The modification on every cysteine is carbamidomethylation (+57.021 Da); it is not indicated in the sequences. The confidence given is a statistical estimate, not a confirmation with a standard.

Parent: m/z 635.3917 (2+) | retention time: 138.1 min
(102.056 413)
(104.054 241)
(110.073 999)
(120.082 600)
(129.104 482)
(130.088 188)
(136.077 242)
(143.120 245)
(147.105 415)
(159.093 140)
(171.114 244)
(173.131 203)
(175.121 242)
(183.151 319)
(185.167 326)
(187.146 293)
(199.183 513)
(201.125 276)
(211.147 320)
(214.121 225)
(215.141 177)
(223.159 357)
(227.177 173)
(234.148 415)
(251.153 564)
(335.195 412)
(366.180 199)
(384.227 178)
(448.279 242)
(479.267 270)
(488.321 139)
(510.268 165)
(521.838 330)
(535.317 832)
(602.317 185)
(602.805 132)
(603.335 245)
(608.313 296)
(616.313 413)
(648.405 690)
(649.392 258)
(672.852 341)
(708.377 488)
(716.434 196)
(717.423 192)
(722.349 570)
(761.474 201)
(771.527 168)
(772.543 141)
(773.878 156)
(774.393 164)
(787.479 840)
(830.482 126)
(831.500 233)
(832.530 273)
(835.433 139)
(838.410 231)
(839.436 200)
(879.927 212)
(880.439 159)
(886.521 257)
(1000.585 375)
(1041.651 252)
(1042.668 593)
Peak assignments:
175.121 → y1
488.321 → y4
716.434 → y6
787.479 → y7
1000.585 → y9
171.114 → b2
384.227 → b4
143.120 → a2
Candidate: GLVNVALDILSR
P(correct): 0.90
Modified residues: none; Monoisotopic mass: 1268.7452 Da; Matched intensity: 12%; Backbone bonds with an ion: 7 of 11; Stretches of unproven order: G1-L2, L7-D8, I9-S11

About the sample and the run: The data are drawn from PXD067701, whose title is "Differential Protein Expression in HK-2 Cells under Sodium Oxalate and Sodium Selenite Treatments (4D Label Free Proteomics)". The sample is from Homo sapiens. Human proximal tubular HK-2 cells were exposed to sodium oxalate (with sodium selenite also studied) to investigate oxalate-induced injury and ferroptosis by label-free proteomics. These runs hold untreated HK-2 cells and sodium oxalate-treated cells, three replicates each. The sample: strain: HK-2; material: cells. The proteins were cleaved with trypsin. How were the spectra acquired? On Q Exactive, using HCD.